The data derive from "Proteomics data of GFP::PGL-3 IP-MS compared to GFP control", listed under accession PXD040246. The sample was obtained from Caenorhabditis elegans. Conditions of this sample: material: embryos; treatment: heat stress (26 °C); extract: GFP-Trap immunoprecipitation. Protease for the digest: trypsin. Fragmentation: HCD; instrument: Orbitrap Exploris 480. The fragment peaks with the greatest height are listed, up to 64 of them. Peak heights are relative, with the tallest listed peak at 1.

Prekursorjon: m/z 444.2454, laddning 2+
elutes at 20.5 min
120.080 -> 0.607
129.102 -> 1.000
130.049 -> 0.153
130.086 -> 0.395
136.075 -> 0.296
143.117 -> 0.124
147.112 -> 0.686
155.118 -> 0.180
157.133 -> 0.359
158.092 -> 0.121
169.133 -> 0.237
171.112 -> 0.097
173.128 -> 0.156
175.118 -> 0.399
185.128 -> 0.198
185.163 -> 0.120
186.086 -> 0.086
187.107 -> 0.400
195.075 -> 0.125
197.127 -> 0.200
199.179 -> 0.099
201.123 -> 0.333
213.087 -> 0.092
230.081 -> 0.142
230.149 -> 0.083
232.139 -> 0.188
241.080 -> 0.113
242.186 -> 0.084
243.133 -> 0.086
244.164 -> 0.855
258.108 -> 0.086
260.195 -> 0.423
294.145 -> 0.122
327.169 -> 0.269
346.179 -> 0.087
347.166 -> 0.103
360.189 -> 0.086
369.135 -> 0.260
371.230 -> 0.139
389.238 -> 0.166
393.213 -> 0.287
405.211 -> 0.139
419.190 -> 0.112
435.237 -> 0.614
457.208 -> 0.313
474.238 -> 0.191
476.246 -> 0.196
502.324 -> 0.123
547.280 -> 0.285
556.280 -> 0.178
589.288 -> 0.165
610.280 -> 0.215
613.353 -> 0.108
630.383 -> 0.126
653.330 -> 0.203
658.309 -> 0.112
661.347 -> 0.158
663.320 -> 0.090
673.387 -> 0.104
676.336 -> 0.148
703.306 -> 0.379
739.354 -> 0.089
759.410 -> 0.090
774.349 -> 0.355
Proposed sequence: QEQLELK - 0.99
Precursor error: +0.3 ppm; Matched intensity: 32%; Bond coverage: 6 of 6; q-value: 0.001; From protein: Golgin subfamily A conserved domain-containing protein (golg-2, Q19989); Position in protein: 675-681; Species: Caenorhabditis elegans; Precursor neutral mass: 886.476 Da; Order taken from the database: none
Peak identities: y1-H2O (129.102); y1-NH3 (130.086); y1 (147.112); b2-NH3 (241.080); y2-H2O (242.186); b2 (258.108); y2 (260.195); b3-NH3 (369.135); y3-H2O (371.230); y3 (389.238); precursor-H2O^2+ (435.237); y4 (502.324); b5-H2O (610.280); y5-NH3 (613.353); y5 (630.383); y6 (759.410)